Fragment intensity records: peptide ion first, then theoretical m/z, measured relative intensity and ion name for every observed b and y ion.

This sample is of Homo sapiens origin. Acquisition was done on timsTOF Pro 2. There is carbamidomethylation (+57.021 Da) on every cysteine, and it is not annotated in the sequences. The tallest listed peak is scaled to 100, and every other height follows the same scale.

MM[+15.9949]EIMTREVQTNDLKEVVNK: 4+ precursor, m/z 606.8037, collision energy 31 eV
```
peak_mz = 261.156 relInt = 100 id = y2+
peak_mz = 279.083 relInt = 36 id = b2+
peak_mz = 360.224 relInt = 49 id = y3+
peak_mz = 408.126 relInt = 49 id = b3+
peak_mz = 415.261 relInt = 58 id = y7++
peak_mz = 459.293 relInt = 47 id = y4+
peak_mz = 521.210 relInt = 29 id = b4+
peak_mz = 580.320 relInt = 60 id = y10++
peak_mz = 588.335 relInt = 43 id = y5+
peak_mz = 633.288 relInt = 21 id = b10++
peak_mz = 644.349 relInt = 6 id = y11++
peak_mz = 693.883 relInt = 59 id = y12++
peak_mz = 716.430 relInt = 53 id = y6+
peak_mz = 758.404 relInt = 40 id = y13++
peak_mz = 829.514 relInt = 15 id = y7+
peak_mz = 886.979 relInt = 83 id = y15++
peak_mz = 944.541 relInt = 25 id = y8+
peak_mz = 952.499 relInt = 83 id = y16++
peak_mz = 983.458 relInt = 49 id = b16++
peak_mz = 1009.041 relInt = 79 id = y17++
peak_mz = 1038.442 relInt = 16 id = b8+
peak_mz = 1058.584 relInt = 36 id = y9+
peak_mz = 1137.510 relInt = 60 id = b9+
peak_mz = 1159.632 relInt = 25 id = y10+
peak_mz = 1265.569 relInt = 16 id = b10+
```

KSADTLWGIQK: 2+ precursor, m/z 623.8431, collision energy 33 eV
```
peak_mz = 216.134 relInt = 22 id = b2+
peak_mz = 275.171 relInt = 41 id = y2+
peak_mz = 388.255 relInt = 36 id = y3+
peak_mz = 402.198 relInt = 46 id = b4+
peak_mz = 445.277 relInt = 45 id = y4+
peak_mz = 503.246 relInt = 25 id = b5+
peak_mz = 616.330 relInt = 96 id = b6+
peak_mz = 631.356 relInt = 48 id = y5+
peak_mz = 744.440 relInt = 32 id = y6+
peak_mz = 802.409 relInt = 24 id = b7+
peak_mz = 845.488 relInt = 33 id = y7+
peak_mz = 859.431 relInt = 49 id = b8+
peak_mz = 960.515 relInt = 55 id = y8+
peak_mz = 972.515 relInt = 54 id = b9+
peak_mz = 1031.552 relInt = 72 id = y9+
peak_mz = 1100.573 relInt = 42 id = b10+
peak_mz = 1118.584 relInt = 100 id = y10+
```

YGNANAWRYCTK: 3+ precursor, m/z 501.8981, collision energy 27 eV
```
peak_mz = 549.761 relInt = 37 id = y8++
peak_mz = 571.254 relInt = 14 id = y4+
peak_mz = 585.280 relInt = 28 id = y9++
peak_mz = 642.301 relInt = 56 id = y10++
peak_mz = 670.812 relInt = 100 id = y11++
peak_mz = 913.435 relInt = 41 id = y6+
peak_mz = 933.433 relInt = 20 id = b8+
peak_mz = 984.472 relInt = 14 id = y7+
peak_mz = 1098.515 relInt = 9 id = y8+
peak_mz = 1169.552 relInt = 21 id = y9+
```

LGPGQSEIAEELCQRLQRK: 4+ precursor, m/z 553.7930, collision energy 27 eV
```
peak_mz = 615.840 relInt = 97 id = y9++
peak_mz = 669.320 relInt = 29 id = b7+
peak_mz = 680.362 relInt = 100 id = y10++
peak_mz = 715.880 relInt = 85 id = y11++
peak_mz = 782.404 relInt = 85 id = b8+
peak_mz = 982.484 relInt = 26 id = b10+
```